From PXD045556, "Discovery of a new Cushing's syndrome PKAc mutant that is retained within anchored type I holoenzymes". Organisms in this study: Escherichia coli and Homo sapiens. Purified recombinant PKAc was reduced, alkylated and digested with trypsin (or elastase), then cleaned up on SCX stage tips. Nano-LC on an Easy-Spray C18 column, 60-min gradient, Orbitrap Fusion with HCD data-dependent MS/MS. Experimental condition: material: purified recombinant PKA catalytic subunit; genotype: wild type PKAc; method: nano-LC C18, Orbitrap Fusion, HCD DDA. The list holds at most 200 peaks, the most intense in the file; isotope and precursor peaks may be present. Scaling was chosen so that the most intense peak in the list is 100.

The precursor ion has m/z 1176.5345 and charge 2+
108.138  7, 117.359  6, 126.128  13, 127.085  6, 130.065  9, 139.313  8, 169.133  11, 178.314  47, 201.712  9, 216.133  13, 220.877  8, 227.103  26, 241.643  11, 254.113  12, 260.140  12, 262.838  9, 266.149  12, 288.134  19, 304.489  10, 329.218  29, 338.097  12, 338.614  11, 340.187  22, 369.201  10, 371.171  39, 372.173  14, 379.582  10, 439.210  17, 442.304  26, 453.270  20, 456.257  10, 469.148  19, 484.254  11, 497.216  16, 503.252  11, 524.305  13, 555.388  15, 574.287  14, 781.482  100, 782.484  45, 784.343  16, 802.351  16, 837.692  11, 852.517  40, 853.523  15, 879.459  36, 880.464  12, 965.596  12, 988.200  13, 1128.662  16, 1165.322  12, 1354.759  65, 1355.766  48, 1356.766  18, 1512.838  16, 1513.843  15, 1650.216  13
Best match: TWT[Phospho]LC[Carbamidomethyl]GTPEYLAPEIILS[Phospho]K (very likely, 90%)
Modifications: phosphorylation on T3, carbamidomethylation on C5 and phosphorylation on S18 | Measured neutral mass: 2351.054 Da
Peak annotations: y7 (879.459), b2 (288.134), b3 (469.148), y2-H3PO4 (216.133), y3-H3PO4 (329.218), y4-H3PO4 (442.304), y5-H3PO4 (555.388), y7-H3PO4 (781.482), y8-H3PO4 (852.517), y9-H3PO4 (965.596), y10-H3PO4 (1128.662), y12-H3PO4 (1354.759), y14-H3PO4 (1512.838), b3-H3PO4 (371.171), b4-H3PO4 (484.254), b7-H3PO4 (802.351), a2 (260.140), internal PE (227.103), internal PEI (340.187), internal PEII (453.270), internal PEYL (503.252), internal PEYLA (574.287), b3-H3PO4 13C (372.173), y7-H3PO4 13C (782.484), y8-H3PO4 13C (853.523), y7 13C (880.464), y12-H3PO4 13C (1355.766), y12-H3PO4 13C2 (1356.766), y14-H3PO4 13C (1513.843)